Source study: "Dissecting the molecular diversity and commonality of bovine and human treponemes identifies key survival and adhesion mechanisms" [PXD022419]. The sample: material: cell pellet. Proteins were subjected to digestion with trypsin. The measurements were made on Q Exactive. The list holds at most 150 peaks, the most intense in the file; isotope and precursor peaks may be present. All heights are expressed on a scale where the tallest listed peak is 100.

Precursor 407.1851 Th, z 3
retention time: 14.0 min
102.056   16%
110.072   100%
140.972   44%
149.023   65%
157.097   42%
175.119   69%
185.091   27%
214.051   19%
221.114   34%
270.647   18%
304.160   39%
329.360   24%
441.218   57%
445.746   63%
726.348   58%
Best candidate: TM[+15.9949]GSTGEVHER
Est. probability: 99%
Not ruled out: none close
Modifications: oxidation on M2 | Monoisotopic mass: 1218.5299 Da | Precursor mass error: +2.9 ppm | Matched intensity: 62% | Cleavages seen: 5 of 10 | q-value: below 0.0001 | Stretches of unproven order: T1-T5, G6-E7
Assignments: 102.056 imm. E, 110.072 imm. H, 175.119 y1, 185.091 b2-CH4SO, 221.114 y3^2, 270.647 y4^2, 304.160 y2, 441.218 y3, 726.348 y6